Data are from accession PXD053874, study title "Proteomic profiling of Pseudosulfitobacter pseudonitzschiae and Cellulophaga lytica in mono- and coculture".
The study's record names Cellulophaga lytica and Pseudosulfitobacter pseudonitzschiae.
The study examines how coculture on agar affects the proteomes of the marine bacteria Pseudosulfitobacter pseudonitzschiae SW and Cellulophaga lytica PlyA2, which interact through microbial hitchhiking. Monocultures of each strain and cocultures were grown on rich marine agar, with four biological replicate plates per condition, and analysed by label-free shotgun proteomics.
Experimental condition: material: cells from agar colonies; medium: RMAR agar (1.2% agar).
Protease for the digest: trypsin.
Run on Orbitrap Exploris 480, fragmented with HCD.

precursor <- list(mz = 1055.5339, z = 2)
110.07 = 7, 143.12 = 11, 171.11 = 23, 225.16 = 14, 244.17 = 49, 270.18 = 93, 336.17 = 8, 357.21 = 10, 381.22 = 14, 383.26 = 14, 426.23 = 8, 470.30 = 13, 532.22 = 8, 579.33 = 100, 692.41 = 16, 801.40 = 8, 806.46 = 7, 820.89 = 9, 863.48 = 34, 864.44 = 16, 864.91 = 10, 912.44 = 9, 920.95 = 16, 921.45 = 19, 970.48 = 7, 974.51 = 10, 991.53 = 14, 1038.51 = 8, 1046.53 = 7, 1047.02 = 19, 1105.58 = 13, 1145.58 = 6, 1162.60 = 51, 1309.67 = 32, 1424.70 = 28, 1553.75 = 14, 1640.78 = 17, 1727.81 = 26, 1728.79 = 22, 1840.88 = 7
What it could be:
1. GLVLSSEDFGNQGNLPTHPK	0.99
Modifications: none; Chemical formula: C92H144N26O31; Theoretical neutral mass: 2109.0491 Da; Precursor mass error: +2.0 ppm; Matched intensity: 89%; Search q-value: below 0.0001; Protein match: Cytochrome c domain-containing protein (Celly_0453, F0R9G6); Residues the ladder does not order: G1-L2, P16-T17, P19-K20
Fragment annotation: Imm-H 110.07, a2 143.12, b2 171.11, y2 244.17, b3 270.18, internal PTH 336.17, y3 381.22, b4 383.26, internal NLPT 426.23, b5 470.30, y5 579.33, y6 692.41, b8 801.40, y7 806.46, y15 2+ 820.89, y8 863.48, y17-NH3 2+ 912.44, y17 2+ 920.95, y17 2+ M+1 921.45, y18 2+ 970.48, y9-NH3 974.51, y9 991.53, precursor-H2O 2+ 1046.53, precursor-NH3 2+ 1047.02, y10 1105.58, y11-NH3 1145.58, y11 1162.60, y12 1309.67, y13 1424.70, y14 1553.75, y15 1640.78, y16 1727.81, y17 1840.88